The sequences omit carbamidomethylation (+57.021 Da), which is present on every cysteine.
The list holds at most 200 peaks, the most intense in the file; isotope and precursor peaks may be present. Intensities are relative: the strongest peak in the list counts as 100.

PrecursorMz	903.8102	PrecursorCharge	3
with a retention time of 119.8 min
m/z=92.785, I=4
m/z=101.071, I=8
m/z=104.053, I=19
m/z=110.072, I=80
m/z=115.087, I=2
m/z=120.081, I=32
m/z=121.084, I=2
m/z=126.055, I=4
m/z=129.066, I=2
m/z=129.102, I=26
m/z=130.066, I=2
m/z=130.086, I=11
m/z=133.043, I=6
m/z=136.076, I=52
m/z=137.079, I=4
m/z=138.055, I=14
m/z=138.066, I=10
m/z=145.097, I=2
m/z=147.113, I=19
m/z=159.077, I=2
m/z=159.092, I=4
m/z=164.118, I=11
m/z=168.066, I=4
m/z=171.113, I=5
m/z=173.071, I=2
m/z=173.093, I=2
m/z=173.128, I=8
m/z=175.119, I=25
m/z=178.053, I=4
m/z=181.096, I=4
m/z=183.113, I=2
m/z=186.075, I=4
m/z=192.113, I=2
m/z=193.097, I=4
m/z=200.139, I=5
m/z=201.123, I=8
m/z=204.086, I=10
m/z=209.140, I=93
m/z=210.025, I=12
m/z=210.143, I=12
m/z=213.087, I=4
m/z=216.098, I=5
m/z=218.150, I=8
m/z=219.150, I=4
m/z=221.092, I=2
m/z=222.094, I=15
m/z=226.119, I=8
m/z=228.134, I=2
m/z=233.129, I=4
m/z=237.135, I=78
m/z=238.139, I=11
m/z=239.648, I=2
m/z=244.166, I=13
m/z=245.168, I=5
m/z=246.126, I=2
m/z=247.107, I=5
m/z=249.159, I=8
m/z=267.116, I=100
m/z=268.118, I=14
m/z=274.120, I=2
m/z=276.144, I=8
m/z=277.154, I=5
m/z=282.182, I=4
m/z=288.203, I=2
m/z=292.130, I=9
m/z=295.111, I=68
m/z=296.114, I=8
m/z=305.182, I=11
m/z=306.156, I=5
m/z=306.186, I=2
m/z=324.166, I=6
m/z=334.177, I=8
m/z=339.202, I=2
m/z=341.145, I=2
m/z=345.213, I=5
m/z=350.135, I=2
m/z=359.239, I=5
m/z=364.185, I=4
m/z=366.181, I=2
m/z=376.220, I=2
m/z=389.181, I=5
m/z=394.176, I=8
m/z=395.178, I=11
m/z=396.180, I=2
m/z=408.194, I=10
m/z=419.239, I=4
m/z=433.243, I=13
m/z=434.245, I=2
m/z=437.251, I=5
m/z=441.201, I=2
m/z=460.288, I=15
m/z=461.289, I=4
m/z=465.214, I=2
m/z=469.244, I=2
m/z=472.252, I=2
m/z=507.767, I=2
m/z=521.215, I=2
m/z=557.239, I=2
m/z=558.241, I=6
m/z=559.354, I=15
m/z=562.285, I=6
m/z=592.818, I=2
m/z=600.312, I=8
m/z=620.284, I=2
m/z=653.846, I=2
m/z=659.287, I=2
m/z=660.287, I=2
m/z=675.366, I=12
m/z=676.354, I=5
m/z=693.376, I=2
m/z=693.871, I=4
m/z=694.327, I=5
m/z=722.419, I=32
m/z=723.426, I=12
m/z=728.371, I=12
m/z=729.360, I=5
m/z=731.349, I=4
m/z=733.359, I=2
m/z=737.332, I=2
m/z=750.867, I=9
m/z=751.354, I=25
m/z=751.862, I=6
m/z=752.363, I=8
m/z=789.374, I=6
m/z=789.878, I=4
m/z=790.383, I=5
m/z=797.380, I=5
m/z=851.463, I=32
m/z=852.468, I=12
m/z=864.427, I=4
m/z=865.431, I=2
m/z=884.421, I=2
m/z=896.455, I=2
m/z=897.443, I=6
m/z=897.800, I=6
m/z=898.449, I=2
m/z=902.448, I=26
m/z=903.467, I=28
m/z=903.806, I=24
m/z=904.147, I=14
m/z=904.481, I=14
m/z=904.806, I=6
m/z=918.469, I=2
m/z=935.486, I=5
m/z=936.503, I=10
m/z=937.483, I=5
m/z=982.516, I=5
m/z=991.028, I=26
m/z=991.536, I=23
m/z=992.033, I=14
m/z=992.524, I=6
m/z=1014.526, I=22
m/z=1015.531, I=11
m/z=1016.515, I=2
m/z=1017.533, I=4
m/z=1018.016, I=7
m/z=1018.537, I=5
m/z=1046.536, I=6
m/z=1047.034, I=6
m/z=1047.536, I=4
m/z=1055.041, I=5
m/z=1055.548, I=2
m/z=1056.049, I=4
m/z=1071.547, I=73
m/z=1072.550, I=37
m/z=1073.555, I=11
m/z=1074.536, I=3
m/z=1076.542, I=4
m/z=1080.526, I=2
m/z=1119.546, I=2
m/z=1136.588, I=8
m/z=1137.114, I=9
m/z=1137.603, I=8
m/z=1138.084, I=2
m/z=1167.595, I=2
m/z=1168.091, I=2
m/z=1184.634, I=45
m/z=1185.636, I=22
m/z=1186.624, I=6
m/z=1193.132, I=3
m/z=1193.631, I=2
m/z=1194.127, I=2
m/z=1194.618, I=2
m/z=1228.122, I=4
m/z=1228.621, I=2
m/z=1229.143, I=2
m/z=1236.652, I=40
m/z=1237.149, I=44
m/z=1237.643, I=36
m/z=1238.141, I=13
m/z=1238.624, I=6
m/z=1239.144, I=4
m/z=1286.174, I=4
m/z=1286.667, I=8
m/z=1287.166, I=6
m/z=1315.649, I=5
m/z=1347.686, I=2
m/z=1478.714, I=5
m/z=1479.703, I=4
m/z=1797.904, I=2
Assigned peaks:
m/z 147.113: y1
m/z 218.150: y2
m/z 305.182: y3
m/z 376.220: y4
m/z 433.243: y5
m/z 562.285: y6
m/z 675.366: y7
m/z 991.028: y18^2+
m/z 1136.588: y20^2+
m/z 1193.132: y21^2+
m/z 1236.652: y22^2+
m/z 1286.174: y23^2+
m/z 237.135: b2
m/z 324.166: b3
m/z 437.251: b4
m/z 600.312: b5
m/z 728.371: b6
m/z 1017.533: b17^2+
m/z 129.102: y1-18
m/z 130.086: y1-17
m/z 200.139: y2-18
m/z 201.123: y2-17
m/z 982.516: y18-17^2+
m/z 1046.536: y19-17^2+
m/z 1228.122: y22-17^2+
m/z 306.156: b3-18
m/z 419.239: b4-18
m/z 209.140: a2
m/z 897.800: parent-17^3+
m/z 129.066: int. GA
m/z 145.097: int. AT-28
m/z 159.077: int. AS
m/z 173.093: int. AT
m/z 216.098: int. GAS
m/z 226.119: int. QP
m/z 249.159: int. LY-28
m/z 277.154: int. LY
m/z 292.130: int. YQ
m/z 339.202: int. PQL
m/z 364.185: int. SLY
m/z 389.181: int. YQP
m/z 101.071: imm. Q
m/z 110.072: imm. H
m/z 136.076: imm. Y
m/z 159.092: imm. W
m/z 137.079: imm. Y iso1
m/z 210.143: a2 iso1
m/z 238.139: b2 iso1
m/z 306.186: y3 iso1
m/z 434.245: y5 iso1
m/z 991.536: y18^2+ iso1
m/z 992.033: y18^2+ iso2
m/z 1047.034: y19-17^2+ iso1
m/z 1047.536: y19-17^2+ iso2
m/z 1193.631: y21^2+ iso1
m/z 1194.127: y21^2+ iso2
m/z 1228.621: y22-17^2+ iso1
m/z 1237.149: y22^2+ iso1
m/z 1237.643: y22^2+ iso2
m/z 1238.141: y22^2+ iso3
m/z 1286.667: y23^2+ iso1
m/z 1287.166: y23^2+ iso2
Interpretation: HVSLYQPQLATRPWIQDIEGASAK selected as M+1
Probability correct: 0.90
Calculated mass: 2707.4082 Da
Source protein: Semaphorin-4B (SEMA4B, Q9NPR2)
Position in protein: 552-575
Protein's organism: Homo sapiens
Residues the ladder does not order: P7-D17

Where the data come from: The material is from Homo sapiens. Protease used: trypsin. These are HCD spectra.